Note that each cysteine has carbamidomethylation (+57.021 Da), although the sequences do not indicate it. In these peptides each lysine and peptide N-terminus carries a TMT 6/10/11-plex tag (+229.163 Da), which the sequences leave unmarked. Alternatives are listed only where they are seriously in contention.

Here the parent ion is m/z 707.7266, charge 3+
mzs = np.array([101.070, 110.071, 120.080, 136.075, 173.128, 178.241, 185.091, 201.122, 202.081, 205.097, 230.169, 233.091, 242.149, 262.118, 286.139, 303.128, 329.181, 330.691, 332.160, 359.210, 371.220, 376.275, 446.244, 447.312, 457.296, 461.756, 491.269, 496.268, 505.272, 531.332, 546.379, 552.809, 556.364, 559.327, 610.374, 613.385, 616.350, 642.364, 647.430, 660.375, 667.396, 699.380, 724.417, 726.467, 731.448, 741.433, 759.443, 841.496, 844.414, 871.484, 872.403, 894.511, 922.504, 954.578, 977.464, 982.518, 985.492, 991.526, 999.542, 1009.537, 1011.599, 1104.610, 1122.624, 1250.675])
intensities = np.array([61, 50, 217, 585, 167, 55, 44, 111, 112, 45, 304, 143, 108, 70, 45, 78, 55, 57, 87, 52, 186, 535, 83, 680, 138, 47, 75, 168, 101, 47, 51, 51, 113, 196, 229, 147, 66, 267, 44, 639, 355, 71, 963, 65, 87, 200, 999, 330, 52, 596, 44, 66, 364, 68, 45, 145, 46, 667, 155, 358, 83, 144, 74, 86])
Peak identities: {"y1 +K": 376.275, "y2 +A": 447.312, "y3 +Y": 610.374, "y4 +G": 667.396, "y5 +G": 724.417, "y6 +F": 871.484, "y7 +Q": 999.542, "b1 +E": 359.210, "b2 +S": 446.244, "b3 +I": 559.327, "b4 +T": 660.375, "b5 +V": 759.443, "b6 +Y": 922.504, "b7 +S": 1009.537, "b8 +L": 1122.624, "b9 +Q": 1250.675, "y7-NH3": 982.518, "b4-H2O": 642.364, "b5-H2O": 741.433, "b7-H2O": 991.526, "b8-H2O": 1104.610, "a3": 531.332, "a5": 731.448, "a6": 894.511, "int(SI-CO)": 173.128, "int(SI)": 201.122, "int(FG)": 205.097, "int(LQ)": 242.149, "int(FGG)": 262.118, "int(SLQ)": 329.181, "immonium Q": 101.070, "immonium F": 120.080, "immonium Y": 136.075, "whole tag": 230.169}
Potential peptides:
1. ESITVYSLQFGGYAK, 99%
Molecular formula: C93[13C]8H155N19[15N]2O28
Calculated monoisotopic mass: 2120.1560 Da
Bonds covered: 14 of 14
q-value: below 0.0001
Source protein: Heme-binding protein 1 (HEBP1, A0ABI7ZAW6)
Observed mass: 2120.158 Da

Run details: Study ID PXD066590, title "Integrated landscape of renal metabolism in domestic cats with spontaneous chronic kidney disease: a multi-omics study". Species: Felis catus. Proteolysis: trypsin. For these measurements the instrument was Orbitrap Fusion Lumos.